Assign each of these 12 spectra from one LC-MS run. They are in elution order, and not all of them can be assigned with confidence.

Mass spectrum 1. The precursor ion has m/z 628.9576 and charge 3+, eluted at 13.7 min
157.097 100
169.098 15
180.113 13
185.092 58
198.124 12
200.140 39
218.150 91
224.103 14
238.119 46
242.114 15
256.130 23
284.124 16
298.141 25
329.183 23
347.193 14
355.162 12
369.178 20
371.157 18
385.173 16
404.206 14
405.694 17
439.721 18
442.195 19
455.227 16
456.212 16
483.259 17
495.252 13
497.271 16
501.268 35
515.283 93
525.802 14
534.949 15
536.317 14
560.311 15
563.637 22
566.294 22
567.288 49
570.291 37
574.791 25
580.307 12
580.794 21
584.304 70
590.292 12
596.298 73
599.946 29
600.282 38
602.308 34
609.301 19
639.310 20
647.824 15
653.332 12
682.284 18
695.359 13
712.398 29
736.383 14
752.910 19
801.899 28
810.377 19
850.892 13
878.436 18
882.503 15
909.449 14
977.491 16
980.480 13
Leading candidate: SPGEAKS[Phospho]PAAVKS[Phospho]PAEAK
Confidence in the match: almost certain
Alternative assignments: none
Elemental formula: C74H127N21O32P2
Precursor mass error: +4.2 ppm
Cleavages seen: 14 of 17
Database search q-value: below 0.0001
Residues whose order the peaks leave open: P8-A9, P14-A15, A17-K18
Assigned peaks: 157.097 (a2), 515.283 (y5), 218.150 (y2), 596.298 (prec-H3PO4+++), 584.304 (y6-H3PO4), 185.092 (b2), 200.140 (y2-H2O), 600.282 (y17+++ M+1), 570.291 (b6), 712.398 (y7-H3PO4), 599.946 (y17+++), 801.899 (y16-H3PO4++), 574.791 (y11++), 298.141 (int(PAE)), 329.183 (y3-H2O), 639.310 (b7-H3PO4), 369.178 (int(PAEA)), 810.377 (y7), 442.195 (b5), 609.301 (y12-H3PO4++), 878.436 (b10-H3PO4), 371.157 (b4), 439.721 (b10-H3PO4++), 682.284 (y6), 405.694 (y7++), 483.259 (int(PGEAK)), 284.124 (int(PGE)), 497.271 (y5-H2O), 455.227 (y8++), 882.503 (y9-H3PO4), 169.098 (int(PA)), 242.114 (b3), 525.802 (y11-H3PO4++), 404.206 (b9-H3PO4++), 909.449 (y8), 224.103 (b3-H2O), 347.193 (y3), 850.892 (y16++), 980.480 (y9), 355.162 (int(PGEA))

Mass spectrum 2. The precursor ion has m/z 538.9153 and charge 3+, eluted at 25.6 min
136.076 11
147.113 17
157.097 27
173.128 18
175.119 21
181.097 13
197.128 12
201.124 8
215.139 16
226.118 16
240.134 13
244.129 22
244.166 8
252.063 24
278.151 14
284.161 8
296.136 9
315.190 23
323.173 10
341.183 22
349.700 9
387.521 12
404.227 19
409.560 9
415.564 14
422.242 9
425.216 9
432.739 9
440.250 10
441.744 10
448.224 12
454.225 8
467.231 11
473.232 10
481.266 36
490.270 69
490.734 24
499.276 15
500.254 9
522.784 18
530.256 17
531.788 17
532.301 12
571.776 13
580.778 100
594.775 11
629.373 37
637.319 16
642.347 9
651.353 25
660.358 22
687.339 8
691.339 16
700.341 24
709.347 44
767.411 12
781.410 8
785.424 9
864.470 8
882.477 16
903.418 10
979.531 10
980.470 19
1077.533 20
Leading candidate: VGSLT[Phospho]PPSS[Phospho]PKTQR
Confidence in the match: highly likely
Alternative assignments: none
Elemental formula: C62H109N19O27P2
Precursor mass error: +1.6 ppm
Cleavages seen: 6 of 13
Residues whose order the peaks leave open: V1-G2, L4-P6, P7-S9, P10-K11, T12-Q13
Assigned peaks: 580.778 (y10-H3PO4++), 490.270 (y9-H3PO4++), 709.347 (y13-H3PO4++), 629.373 (y5), 157.097 (b2), 490.734 (y8++), 315.190 (y5++), 244.129 (b3), 175.119 (y1), 404.227 (y3), 173.128 (int(SL-CO)), 530.256 (y9-H2O++), 226.118 (b3-H2O), 882.477 (y8-H3PO4), 637.319 (y11-H3PO4++), 441.744 (y8-H3PO4++), 440.250 (b5-H3PO4), 979.531 (y9-H3PO4), 349.700 (y6-H3PO4++), 785.424 (y7-H3PO4), 201.124 (int(SL))

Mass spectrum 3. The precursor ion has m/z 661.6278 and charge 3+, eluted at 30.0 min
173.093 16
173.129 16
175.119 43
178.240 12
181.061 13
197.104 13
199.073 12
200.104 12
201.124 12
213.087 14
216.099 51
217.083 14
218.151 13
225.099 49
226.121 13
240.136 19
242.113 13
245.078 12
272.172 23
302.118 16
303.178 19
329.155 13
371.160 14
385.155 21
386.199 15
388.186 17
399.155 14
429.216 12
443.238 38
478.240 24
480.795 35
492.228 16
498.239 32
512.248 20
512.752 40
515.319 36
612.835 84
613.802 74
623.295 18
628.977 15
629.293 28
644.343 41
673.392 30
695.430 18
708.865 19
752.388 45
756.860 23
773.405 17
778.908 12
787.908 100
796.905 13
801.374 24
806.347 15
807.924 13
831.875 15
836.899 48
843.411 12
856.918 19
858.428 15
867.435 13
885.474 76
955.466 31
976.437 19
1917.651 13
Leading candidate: KS[Phospho]HSS[Phospho]PSLNPDASPVTAK
Confidence in the match: less likely
Alternative assignments: KSHSS[Phospho]PS[Phospho]LNPDASPVTAK - less likely; KSHS[Phospho]S[Phospho]PSLNPDASPVTAK - less likely; KS[Phospho]HSSPS[Phospho]LNPDASPVTAK - less likely
Assigned peaks (top candidate): 885.474 (y9), 443.238 (y9++), 515.319 (y5), 673.392 (y7), 386.199 (y8-NH3++), 628.977 (prec-H3PO4+++), 217.083 (b3++), 218.151 (y2), 201.124 (y2-NH3)

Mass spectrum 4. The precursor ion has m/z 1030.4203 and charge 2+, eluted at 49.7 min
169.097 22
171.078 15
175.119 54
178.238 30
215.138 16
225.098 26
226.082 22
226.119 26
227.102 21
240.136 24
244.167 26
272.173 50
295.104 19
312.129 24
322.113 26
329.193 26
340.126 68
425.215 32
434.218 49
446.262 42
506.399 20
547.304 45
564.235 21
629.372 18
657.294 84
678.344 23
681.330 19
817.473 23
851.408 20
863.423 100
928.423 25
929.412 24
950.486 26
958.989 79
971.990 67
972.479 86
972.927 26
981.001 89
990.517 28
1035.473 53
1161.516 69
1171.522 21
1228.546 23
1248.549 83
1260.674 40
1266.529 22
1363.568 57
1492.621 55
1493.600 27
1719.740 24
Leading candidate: QNGGLEDSGS[Phospho]GDGQMLC[Carbamidomethyl]VR
Confidence in the match: highly likely
Alternative assignments: QNGGLEDS[Phospho]GSGDGQMLC[Carbamidomethyl]VR - less likely
Elemental formula: C76H127N26O35PS2
Precursor mass error: +6.0 ppm
Cleavages seen: 6 of 18
Residues whose order the peaks leave open: Q1-S10, G11-D12, G13-Q14, C17-V18
Assigned peaks (top candidate): 863.423 (y7), 1248.549 (y12-H3PO4), 1161.516 (y11-H3PO4), 340.126 (b4-NH3), 1363.568 (y13-H3PO4), 1492.621 (y14-H3PO4), 175.119 (y1), 1035.473 (y9), 434.218 (y3), 547.304 (y4), 225.098 (b2-H2O), 1719.740 (y17-H3PO4), 678.344 (y5), 226.082 (b2-NH3)

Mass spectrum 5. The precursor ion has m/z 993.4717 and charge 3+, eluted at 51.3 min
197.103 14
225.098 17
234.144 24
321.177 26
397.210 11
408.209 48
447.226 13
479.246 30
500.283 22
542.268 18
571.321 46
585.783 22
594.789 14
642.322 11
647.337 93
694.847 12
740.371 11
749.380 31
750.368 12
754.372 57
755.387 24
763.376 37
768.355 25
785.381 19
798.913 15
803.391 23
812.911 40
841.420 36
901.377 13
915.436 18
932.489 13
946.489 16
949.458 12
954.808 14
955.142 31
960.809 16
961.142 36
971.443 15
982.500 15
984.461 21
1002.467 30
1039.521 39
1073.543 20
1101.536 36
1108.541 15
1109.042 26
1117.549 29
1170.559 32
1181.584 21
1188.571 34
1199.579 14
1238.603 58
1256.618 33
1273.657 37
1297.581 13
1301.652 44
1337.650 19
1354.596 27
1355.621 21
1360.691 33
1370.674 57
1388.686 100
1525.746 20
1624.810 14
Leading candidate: RLTEAPSC[Carbamidomethyl]SVSISHVGPIADSS[Phospho]PAASSSK
Confidence in the match: more likely than not
Alternative assignments: RLTEAPSC[Carbamidomethyl]SVSISHVGPIADS[Phospho]SPAASSSK - less likely
Assigned peaks (top candidate): 1388.686 (b13), 647.337 (y7), 1370.674 (b13-H2O), 754.372 (b14-H2O++), 408.209 (y4), 571.321 (b5), 1301.652 (b12), 812.911 (b15++), 1039.521 (b20++), 1273.657 (a12), 763.376 (b14++), 961.142 (prec-H3PO4+++ M+1), 1101.536 (b10), 841.420 (b16++), 1188.571 (b11), 1360.691 (a13), 1256.618 (y14-H3PO4), 1170.559 (b11-H2O), 479.246 (y5), 1002.467 (b9), 1117.549 (b22-H3PO4++), 1354.596 (y14), 321.177 (y3), 234.144 (y2), 803.391 (y9-H3PO4), 585.783 (b11-H2O++), 500.283 (b4), 984.461 (b9-H2O), 1073.543 (a10), 1525.746 (b14), 915.436 (b8), 542.268 (b10-H2O++), 225.098 (int(SH)), 960.809 (prec-H3PO4+++), 946.489 (b18++), 594.789 (b11++), 197.103 (int(SH-CO)), 1624.810 (b15), 694.847 (b13++), 642.322 (b12-H2O++), 397.210 (int(PIAD))

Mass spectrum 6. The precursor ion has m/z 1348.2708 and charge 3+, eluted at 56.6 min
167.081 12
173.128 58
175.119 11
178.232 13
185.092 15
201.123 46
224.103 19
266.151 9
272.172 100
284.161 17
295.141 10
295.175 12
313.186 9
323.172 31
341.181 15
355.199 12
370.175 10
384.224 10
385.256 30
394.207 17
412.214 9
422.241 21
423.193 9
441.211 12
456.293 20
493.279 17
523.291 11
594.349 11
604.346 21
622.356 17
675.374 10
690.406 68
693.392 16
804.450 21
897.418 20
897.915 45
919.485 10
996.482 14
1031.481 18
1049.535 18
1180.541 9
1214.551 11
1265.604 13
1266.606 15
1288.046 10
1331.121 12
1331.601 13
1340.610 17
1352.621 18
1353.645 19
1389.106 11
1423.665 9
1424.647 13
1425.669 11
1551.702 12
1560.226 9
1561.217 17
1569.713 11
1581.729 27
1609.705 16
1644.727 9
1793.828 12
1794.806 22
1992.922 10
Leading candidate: TVVGPS[Phospho]VAPGNTAPSPSS[Phospho]PTSPTPDGTASSEMNNPHAIPR
Confidence in the match: less likely
Alternative assignments: TVVGPSVAPGNTAPS[Phospho]PSS[Phospho]PTSPTPDGTASSEMNNPHAIPR - less likely; TVVGPS[Phospho]VAPGNTAPS[Phospho]PSSPTSPTPDGTASSEMNNPHAIPR - less likely; TVVGPS[Phospho]VAPGNTAPSPSSPTS[Phospho]PTPDGTASSEMNNPHAIPR - less likely
Assigned peaks (top candidate): 272.172 (y2), 690.406 (y6), 173.128 (a2), 201.123 (b2), 385.256 (y3), 1581.729 (y15), 1794.806 (y36-H3PO4++), 804.450 (y7), 897.418 (y17++), 456.293 (y4), 1049.535 (y9), 1031.481 (y20-NH3++), 1352.621 (y12), 622.356 (b7-H3PO4), 693.392 (b8-H3PO4), 185.092 (int(PS)), 1266.606 (y11 M+1), 1265.604 (y11), 441.211 (int(PGNTA)), 1793.828 (y17), 167.081 (int(PS-H2O)), 523.291 (b6-H3PO4), 175.119 (y1), 1214.551 (b13-NH3), 370.175 (int(PGNT)), 1423.665 (y13)

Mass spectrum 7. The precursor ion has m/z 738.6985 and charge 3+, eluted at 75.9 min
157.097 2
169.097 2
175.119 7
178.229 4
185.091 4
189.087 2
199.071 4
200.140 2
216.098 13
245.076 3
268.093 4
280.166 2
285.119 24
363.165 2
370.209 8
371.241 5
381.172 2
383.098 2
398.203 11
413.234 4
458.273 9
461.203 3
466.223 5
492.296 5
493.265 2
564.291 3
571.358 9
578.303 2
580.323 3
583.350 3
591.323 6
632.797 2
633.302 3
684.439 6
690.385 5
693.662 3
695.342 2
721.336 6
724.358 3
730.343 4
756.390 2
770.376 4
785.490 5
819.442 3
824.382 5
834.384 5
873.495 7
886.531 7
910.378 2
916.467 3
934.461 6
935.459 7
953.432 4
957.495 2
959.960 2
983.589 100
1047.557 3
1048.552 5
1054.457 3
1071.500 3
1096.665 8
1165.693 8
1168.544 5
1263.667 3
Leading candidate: KKGSISDGS[Phospho]NILDEVTFPAR
Confidence in the match: about even
Alternative assignments: KKGSIS[Phospho]DGSNILDEVTFPAR - less likely; KKGS[Phospho]ISDGSNILDEVTFPAR - less likely
Assigned peaks (top candidate): 175.119 (y1), 935.459 (y8 M+1), 934.461 (y8), 591.323 (y5), 721.336 (y12++), 690.385 (y6), 1047.557 (y9), 1054.457 (b10), 583.350 (b6-H2O), 819.442 (y7), 756.390 (b8-NH3)

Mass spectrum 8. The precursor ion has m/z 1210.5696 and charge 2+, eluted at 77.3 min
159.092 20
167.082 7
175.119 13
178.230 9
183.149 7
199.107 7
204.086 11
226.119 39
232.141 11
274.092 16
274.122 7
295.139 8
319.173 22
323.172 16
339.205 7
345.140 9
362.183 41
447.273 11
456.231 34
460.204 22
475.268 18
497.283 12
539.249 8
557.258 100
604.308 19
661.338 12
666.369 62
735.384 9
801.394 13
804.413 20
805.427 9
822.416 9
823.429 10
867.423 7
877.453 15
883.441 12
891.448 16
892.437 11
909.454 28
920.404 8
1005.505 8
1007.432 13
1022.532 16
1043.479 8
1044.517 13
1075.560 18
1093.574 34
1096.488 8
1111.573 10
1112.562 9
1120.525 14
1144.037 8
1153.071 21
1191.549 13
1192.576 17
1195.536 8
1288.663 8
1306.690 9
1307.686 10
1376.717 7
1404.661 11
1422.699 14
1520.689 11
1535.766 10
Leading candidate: LSWGTENLDNVALSSS[Phospho]PIHSGR
Confidence in the match: almost certain
Alternative assignments: none
Elemental formula: C100H159N30O38P
Precursor mass error: +3.2 ppm
Cleavages seen: 10 of 21
Residues whose order the peaks leave open: L1-D9, N10-V11, S15-S16, P17-I18
Assigned peaks: 666.369 (y6), 456.231 (y4), 1093.574 (y11-H3PO4), 909.454 (y9-H3PO4), 319.173 (y3), 159.092 (Imm-W), 1022.532 (y10-H3PO4), 1120.525 (y10), 175.119 (y1), 1007.432 (y9), 1191.549 (y11), 232.141 (y2), 1404.661 (y13), 1307.686 (y13-H3PO4 M+1), 345.140 (int(TEN)), 735.384 (y7-H3PO4), 1306.690 (y13-H3PO4), 822.416 (y8-H3PO4), 920.404 (y8)

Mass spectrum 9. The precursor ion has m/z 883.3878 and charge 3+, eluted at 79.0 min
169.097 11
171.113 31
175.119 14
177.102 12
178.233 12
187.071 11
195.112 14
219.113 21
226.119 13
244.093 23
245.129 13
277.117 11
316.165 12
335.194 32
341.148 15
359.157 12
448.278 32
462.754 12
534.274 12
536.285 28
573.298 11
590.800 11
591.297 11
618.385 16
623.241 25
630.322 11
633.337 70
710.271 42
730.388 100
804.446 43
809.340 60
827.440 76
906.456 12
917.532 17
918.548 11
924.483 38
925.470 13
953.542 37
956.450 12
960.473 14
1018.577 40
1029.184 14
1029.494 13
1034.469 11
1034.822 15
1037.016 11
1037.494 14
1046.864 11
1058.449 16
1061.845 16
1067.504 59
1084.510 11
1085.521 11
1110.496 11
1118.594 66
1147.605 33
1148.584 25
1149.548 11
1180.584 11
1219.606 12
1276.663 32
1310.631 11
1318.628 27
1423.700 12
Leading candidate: AFFPAPPSSS[Phospho]PVSGESTIVSGAC[Carbamidomethyl]C[Carbamidomethyl]R
Confidence in the match: less likely
Alternative assignments: AFFPAPPSSSPVS[Phospho]GESTIVSGAC[Carbamidomethyl]C[Carbamidomethyl]R - less likely; AFFPAPPSSSPVSGES[Phospho]TIVSGAC[Carbamidomethyl]C[Carbamidomethyl]R - less likely; AFFPAPPSS[Phospho]SPVSGESTIVSGAC[Carbamidomethyl]C[Carbamidomethyl]R - less likely
Assigned peaks (top candidate): 809.340 (y7), 710.271 (y6), 623.241 (y5), 219.113 (b2), 175.119 (y1), 534.274 (b5), 1110.496 (y10)
Looks chimeric with: VGEGFEETLGEAVISTK (2+, m/z 883.45): 335.194 (y3), 448.278 (y4), 618.385 (y6), 804.446 (y8), 917.532 (y9), 1018.577 (y10), 1276.663 (y12)

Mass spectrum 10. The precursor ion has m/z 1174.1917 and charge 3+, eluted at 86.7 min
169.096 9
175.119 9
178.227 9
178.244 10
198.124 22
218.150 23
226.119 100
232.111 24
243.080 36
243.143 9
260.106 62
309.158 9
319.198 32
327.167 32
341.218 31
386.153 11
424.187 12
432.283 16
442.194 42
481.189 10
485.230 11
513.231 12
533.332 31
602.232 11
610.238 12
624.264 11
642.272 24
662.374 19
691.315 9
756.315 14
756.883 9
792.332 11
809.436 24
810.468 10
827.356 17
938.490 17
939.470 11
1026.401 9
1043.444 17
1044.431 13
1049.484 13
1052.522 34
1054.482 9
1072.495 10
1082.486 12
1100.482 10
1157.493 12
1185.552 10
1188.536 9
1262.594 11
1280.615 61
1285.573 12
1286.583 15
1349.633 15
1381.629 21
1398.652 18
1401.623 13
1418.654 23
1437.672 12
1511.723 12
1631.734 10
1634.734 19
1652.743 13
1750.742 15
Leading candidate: VC[Carbamidomethyl]PQTDAENATDNKLISESS[Phospho]PMNEFETLTAK
Confidence in the match: more likely than not
Alternative assignments: VC[Carbamidomethyl]PQTDAENATDNKLISES[Phospho]SPMNEFETLTAK - less likely
Assigned peaks (top candidate): 260.106 (b2), 1280.615 (y11), 442.194 (int(PQTD)), 1052.522 (y9), 319.198 (y3), 327.167 (int(PQT)), 533.332 (y5), 642.272 (int(PQTDAE)), 809.436 (y7), 232.111 (a2), 218.150 (y2), 662.374 (y6), 938.490 (y8), 432.283 (y4), 1349.633 (y12-H3PO4), 1750.742 (y15), 1401.623 (y25-H2O++), 1652.743 (y15-H3PO4), 513.231 (int(PQTDA)), 1262.594 (y11-H2O), 386.153 (int(C[Carbamidomethyl]PQ)), 309.158 (int(PQT-H2O))

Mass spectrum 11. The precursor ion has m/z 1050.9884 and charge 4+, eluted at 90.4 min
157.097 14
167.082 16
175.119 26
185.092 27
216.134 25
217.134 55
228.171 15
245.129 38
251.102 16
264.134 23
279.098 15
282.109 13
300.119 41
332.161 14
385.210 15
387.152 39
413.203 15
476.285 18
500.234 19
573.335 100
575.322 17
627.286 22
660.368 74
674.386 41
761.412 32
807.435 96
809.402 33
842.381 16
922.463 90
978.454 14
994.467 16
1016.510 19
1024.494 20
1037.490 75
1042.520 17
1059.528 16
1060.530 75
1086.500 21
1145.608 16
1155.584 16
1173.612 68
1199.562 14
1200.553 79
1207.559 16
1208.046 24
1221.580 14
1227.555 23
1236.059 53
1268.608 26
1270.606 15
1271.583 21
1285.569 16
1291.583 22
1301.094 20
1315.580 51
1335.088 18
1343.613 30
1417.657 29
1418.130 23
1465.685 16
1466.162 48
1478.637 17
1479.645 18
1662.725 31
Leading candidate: VKEFGISPSDIPFSQGGGSRPDLS[Phospho]PSYDYDDFSPSITR
Confidence in the match: more likely than not
Alternative assignments: VKEFGISPSDIPFSQGGGS[Phospho]RPDLSPSYDYDDFSPSITR - less likely
Assigned peaks (top candidate): 573.335 (y5), 807.435 (y7), 922.463 (y8), 1200.553 (y10), 1037.490 (y9), 1060.530 (b10), 660.368 (y6), 1173.612 (b11), 217.134 (int(PF-CO)), 1236.059 (y23-H3PO4++), 1315.580 (y11), 300.119 (int(PSD)), 674.386 (b6), 387.152 (int(SPSD)), 245.129 (int(PF)), 761.412 (b7), 1662.725 (y14), 1343.613 (y25-H3PO4++), 185.092 (int(SP)), 175.119 (y1), 1479.645 (y12 M+1), 476.285 (y4), 1042.520 (b10-H2O), 1478.637 (y12), 251.102 (int(SY)), 167.082 (int(SP-H2O)), 1207.559 (y22-H3PO4++), 413.203 (int(PSDI)), 385.210 (int(ISPS)), 279.098 (int(YD)), 228.171 (b2), 157.097 (int(SP-CO)), 332.161 (int(PFS)), 282.109 (int(PSD-H2O))

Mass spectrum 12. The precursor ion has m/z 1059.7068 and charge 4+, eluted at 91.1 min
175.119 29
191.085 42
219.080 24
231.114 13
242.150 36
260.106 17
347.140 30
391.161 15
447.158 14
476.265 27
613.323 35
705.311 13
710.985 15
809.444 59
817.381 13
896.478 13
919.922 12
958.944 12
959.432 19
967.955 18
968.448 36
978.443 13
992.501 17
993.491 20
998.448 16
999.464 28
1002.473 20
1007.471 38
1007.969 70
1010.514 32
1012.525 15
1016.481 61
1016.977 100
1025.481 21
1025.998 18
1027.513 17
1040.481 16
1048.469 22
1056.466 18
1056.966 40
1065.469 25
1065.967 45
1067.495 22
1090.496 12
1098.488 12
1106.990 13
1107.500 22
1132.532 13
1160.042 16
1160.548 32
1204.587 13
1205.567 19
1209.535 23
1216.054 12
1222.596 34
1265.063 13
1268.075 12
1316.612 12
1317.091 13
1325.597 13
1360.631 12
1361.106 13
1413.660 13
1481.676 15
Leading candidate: SMQFDDSIGVLQANSQGFT[Phospho]PPGMDRSS[Phospho]PDNSPVHGMLR
Confidence in the match: about even
Alternative assignments: SMQFDDS[Phospho]IGVLQANSQGFTPPGMDRSS[Phospho]PDNSPVHGMLR - less likely; SMQFDDSIGVLQANSQGFT[Phospho]PPGMDRS[Phospho]SPDNSPVHGMLR - less likely; SMQFDDS[Phospho]IGVLQANSQGFTPPGMDRS[Phospho]SPDNSPVHGMLR - less likely
Assigned peaks (top candidate): 1016.977 (y19-H3PO4++ M+1), 1016.481 (y19-H3PO4++), 809.444 (y7), 1065.967 (y19++ M+1), 191.085 (a2), 1056.966 (y19-H2O++ M+1), 968.448 (y18-H3PO4++ M+1), 613.323 (y5), 1222.596 (y11), 1010.514 (y9), 347.140 (b3), 175.119 (y1), 476.265 (y4), 1065.469 (y19++), 219.080 (b2), 1107.500 (y20-H3PO4++ M+1), 993.491 (y9-NH3), 1205.567 (y11-NH3), 967.955 (y18-H3PO4++), 1056.466 (y19-H2O++), 992.501 (y9-H2O), 391.161 (int(QFD)), 1204.587 (y11-H2O), 1106.990 (y20-H3PO4++), 896.478 (y8)

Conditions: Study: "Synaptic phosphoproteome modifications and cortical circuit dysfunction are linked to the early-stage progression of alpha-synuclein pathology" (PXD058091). The sample analysed here came from Mus musculus. Mice were injected in the cortex or striatum with mouse alpha-synuclein preformed fibrils (PFFs) or monomeric alpha-synuclein as control to model early synucleinopathy. Phosphoproteomics of sensorimotor cortex homogenates 3 months post-injection compares PFF- versus monomer-injected animals for each injection site. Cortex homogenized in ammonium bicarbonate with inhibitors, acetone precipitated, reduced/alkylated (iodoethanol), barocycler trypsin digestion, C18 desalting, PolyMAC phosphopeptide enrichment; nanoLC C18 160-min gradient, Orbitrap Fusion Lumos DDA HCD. Experimental condition: strain: C57; material: sensorimotor cortex homogenate; treatment: monomeric alpha-synuclein (control); time: 3 months post-injection; extract: phosphopeptide enrichment (PolyMAC). Proteins were cut into peptides with trypsin. Fragment spectra were generated by HCD and measured on Orbitrap Fusion Lumos.